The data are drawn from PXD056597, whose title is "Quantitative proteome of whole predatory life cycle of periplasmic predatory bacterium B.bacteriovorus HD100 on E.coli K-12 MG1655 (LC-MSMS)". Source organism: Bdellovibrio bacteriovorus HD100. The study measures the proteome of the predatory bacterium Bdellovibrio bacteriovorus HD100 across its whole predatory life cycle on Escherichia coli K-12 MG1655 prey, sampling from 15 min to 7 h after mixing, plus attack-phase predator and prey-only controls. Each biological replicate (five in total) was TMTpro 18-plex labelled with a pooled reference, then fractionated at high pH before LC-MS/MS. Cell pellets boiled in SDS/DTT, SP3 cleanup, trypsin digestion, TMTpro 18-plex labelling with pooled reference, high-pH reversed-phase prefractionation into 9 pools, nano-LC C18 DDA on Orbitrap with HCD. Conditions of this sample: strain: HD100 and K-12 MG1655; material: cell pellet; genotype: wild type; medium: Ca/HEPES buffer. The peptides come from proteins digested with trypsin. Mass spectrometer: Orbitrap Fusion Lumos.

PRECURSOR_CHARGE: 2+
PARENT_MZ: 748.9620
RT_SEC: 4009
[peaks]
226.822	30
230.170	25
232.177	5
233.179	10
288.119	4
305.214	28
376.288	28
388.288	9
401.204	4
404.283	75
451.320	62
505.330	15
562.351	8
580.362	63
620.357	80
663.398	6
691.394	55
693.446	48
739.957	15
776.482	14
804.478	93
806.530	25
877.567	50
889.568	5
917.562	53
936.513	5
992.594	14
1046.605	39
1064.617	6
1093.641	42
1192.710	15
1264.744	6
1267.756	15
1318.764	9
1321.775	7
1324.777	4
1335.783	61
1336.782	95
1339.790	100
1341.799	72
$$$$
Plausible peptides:
#1 (+304.21)-VTDALIEK(+304.21), 0.99
Theoretical neutral mass: 1495.9107 Da | Intensity explained: 64% | Bonds covered: 7 of 7 | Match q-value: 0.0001 | Protein match: Elongation factor G 2 (fusA2, Q6MP77) | Location: 150-157 | Neutral mass: 1495.909 Da | Order not shown by the fragments: none
Identified fragments: b5 (804.478), b3 (620.357), b1 (404.283), y2 (580.362), y1 (451.320), b4 (691.394), b6 (917.562), y5 (877.567), y3 (693.446), y7 (1093.641), b7 (1046.605), a1 (376.288), intact tag (305.214), y4 (806.530), b2 (505.330), parent-H2O++ (739.957), a5 (776.482), y6 (992.594), y2-H2O (562.351), a4 (663.398), a6 (889.568), int. TDA (288.119), int. TDAL (401.204)